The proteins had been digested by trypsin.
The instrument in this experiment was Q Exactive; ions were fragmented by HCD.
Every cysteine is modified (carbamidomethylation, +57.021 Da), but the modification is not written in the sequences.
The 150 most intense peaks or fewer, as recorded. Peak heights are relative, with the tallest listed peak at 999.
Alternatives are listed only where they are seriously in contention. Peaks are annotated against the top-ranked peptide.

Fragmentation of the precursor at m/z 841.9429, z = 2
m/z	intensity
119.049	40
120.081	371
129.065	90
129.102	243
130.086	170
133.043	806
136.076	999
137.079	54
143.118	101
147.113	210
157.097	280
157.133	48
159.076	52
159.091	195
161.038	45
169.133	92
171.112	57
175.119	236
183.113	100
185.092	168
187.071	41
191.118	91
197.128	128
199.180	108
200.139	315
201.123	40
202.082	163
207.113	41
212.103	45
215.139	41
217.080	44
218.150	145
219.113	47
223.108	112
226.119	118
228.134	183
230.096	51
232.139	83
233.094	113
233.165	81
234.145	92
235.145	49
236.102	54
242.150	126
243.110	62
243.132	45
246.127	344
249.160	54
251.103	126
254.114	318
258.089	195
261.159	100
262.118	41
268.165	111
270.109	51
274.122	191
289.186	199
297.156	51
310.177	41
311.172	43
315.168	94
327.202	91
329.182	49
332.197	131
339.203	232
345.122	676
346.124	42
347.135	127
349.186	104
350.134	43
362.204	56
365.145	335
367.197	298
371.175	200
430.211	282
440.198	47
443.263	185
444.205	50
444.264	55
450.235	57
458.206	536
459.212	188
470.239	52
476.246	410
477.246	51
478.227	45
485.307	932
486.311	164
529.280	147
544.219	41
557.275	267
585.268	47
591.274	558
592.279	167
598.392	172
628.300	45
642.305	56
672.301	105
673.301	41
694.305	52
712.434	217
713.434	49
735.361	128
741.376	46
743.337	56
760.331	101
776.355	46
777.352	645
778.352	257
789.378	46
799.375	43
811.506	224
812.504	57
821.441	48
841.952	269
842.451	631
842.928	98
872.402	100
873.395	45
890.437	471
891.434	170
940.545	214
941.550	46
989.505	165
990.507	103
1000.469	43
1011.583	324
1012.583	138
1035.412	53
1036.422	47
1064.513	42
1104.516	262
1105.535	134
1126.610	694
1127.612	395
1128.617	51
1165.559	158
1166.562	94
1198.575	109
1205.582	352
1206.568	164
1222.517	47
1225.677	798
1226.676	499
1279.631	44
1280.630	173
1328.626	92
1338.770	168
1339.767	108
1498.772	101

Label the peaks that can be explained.
147.11: y1 +K
218.15: y2 +A
289.19: y3 +A
485.31: y5 +PV
598.39: y6 +L
712.43: y7 +N
811.51: y8 +V
940.55: y9 +E
1011.58: y10 +A
1126.61: y11 +D
1225.68: y12 +V
1338.77: y13 +I
185.09: b2 +SP
345.12: b3 +C
458.21: b4 +I
557.28: b5 +V
672.30: b6 +D
743.34: b7 +A
1198.58: b11
129.10: y1-H2O
130.09: y1-NH3
200.14: y2-H2O
201.12: y2-NH3
440.20: b4-H2O
157.10: a2
430.21: a4
529.28: a5
242.15: int(VAA)
268.17: int(PVA)
327.20: int(VNL)
339.20: int(PVAA)
371.18: int(PCI)
585.27: int(PCIVD)
133.04: immonium C(cam)
346.12: b3 13C
459.21: b4 13C
486.31: y5 13C
673.30: b6 13C
713.43: y7 13C
812.50: y8 13C
941.55: y9 13C
1012.58: y10 13C
1127.61: y11 13C
1128.62: y11 13C2
1226.68: y12 13C
1339.77: y13 13C

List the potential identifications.
* SPCIVDAEVNLPVAAK (confidence 0.99)

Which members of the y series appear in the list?
y1, y2, y3, y5, y6, y7, y8, y9, y10, y11, y12 and y13.